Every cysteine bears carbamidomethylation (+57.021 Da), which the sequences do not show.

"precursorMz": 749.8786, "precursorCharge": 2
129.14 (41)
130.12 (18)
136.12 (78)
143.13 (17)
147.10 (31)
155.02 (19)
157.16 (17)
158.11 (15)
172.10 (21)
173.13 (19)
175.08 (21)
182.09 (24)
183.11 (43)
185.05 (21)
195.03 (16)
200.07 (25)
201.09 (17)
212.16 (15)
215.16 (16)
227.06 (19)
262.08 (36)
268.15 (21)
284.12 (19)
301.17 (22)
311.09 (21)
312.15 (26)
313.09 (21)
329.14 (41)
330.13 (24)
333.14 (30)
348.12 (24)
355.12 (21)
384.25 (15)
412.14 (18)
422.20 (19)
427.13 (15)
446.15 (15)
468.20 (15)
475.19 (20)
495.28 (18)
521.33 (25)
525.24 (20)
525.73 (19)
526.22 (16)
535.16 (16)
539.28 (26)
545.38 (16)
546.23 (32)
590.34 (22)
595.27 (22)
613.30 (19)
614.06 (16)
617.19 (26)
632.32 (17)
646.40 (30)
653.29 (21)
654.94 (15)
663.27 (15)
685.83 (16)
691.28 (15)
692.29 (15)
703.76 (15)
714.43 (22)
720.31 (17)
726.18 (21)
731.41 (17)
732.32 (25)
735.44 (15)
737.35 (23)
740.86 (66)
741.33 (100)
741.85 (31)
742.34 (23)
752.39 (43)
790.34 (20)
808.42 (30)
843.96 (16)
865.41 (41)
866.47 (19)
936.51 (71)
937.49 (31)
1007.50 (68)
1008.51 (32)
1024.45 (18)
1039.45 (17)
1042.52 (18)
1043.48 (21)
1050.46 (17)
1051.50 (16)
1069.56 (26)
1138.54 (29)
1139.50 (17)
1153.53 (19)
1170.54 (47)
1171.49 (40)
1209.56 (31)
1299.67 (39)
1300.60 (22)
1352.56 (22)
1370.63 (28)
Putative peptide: QAEYAALVQAVADK + a sodium ion in place of a proton (+21.982 Da) (site open) (prob. 90%)
Species: Trichodesmium erythraeum
Ions assigned: 129.14 y1-H2O; 136.12 imm. Y; 147.10 y1; 172.10 a2; 182.09 b2-H2O; 183.11 b2-NH3; 200.07 b2; 284.12 y2; 301.17 a3; 311.09 b3-H2O; 312.15 b3-NH3; 329.14 b3; 355.12 y3; 475.19 b4-NH3; 525.24 y5; 535.16 a5; 546.23 b5-NH3; 617.19 b6-NH3; 653.29 y6; 685.83 y13²⁺; 741.33 p-H2O²⁺; 752.39 y7; 865.41 y8; 866.47 y8 M+1; 936.51 y9; 937.49 y9 M+1; 1007.50 y10; 1008.51 y10 M+1; 1153.53 y11-NH3; 1170.54 y11; 1171.49 y11 M+1; 1299.67 y12; 1300.60 y12 M+1; 1352.56 b13; 1370.63 y13

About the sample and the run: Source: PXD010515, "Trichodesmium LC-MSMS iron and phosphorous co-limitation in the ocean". Organism: Trichodesmium erythraeum IMS101. Sample conditions: strain: IMS101. Proteins were digested with trypsin. The instrument used was Orbitrap Fusion. Fragment m/z values are accurate only to about 0.5.